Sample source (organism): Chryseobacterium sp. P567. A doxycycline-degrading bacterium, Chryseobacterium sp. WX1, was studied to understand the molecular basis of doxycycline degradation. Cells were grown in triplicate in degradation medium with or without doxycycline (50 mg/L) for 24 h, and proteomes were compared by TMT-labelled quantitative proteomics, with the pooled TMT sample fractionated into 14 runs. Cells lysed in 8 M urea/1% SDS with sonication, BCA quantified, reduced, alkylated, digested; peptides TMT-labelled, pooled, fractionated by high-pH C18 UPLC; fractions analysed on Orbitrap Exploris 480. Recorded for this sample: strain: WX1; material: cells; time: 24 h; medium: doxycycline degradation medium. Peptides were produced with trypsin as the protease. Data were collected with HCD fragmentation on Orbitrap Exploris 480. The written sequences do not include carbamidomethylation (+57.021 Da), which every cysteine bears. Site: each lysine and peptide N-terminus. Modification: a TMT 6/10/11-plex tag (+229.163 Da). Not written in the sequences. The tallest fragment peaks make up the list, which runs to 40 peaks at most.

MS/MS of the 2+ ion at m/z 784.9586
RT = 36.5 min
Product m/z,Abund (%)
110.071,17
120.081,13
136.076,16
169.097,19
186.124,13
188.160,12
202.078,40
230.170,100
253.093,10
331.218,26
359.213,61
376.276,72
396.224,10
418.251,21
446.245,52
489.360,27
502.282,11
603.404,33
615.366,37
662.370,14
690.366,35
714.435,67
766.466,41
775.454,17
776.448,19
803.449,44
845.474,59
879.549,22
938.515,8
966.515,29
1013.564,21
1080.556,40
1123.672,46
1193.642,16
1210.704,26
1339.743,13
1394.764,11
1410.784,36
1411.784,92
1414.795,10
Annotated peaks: 120.08 = imm(F), 136.08 = imm(Y), 230.17 = cleaved tag, 331.22 = a1, 359.21 = b1, 376.28 = y1, 418.25 = a2, 446.25 = b2, 489.36 = y2, 603.40 = y3, 662.37 = a4, 690.37 = b4, 766.47 = y4, 775.45 = a5, 776.45 = parent-NH3 2+, 803.45 = b5, 879.55 = y5, 938.52 = a6, 966.52 = b6, 1080.56 = b7, 1123.67 = y7, 1193.64 = b8, 1210.70 = y8
Sequence: ESPFLYNLK
Match confidence: 0.99
Close rivals: -
Modified residues: only the fixed ones; Monoisotopic mass: 1567.9016 Da; Error: +0.7 ppm; Intensity explained: 62%; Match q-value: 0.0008; Source protein: NAD-dependent epimerase/dehydratase family protein (EU348_21895, A0A411DTP5); Residues: 204-212; Order taken from the database: P3-F4